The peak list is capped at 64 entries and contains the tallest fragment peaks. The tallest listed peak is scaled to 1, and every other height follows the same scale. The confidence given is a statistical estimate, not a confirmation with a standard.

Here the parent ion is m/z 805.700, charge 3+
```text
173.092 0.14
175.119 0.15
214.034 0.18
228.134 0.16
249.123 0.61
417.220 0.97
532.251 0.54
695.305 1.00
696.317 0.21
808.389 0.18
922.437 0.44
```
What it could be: {"FEGMDYHALNAMLNLYDANGR": "90%"}
Mods: none; Chemical formula: C105H155N29O33S2; Intensity explained: 88%; Cleavages seen: 6 of 20; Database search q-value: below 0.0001; Observed mass: 2414.078 Da; Residues the ladder does not order: F1-L13, A18-G20
Ions assigned: y6 = 695.305 | y4 = 417.220 | a2 = 249.123 | y5 = 532.251 | y8 = 922.437 | y7 = 808.389 | internal-LN = 228.134 | y1 = 175.119

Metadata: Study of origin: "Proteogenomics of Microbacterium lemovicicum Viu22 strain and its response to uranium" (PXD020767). The sample was taken from Microbacterium sp. LEw-1055. The sample: strain: Viu22. Protein digestion was performed with trypsin. The instrument was Q Exactive HF.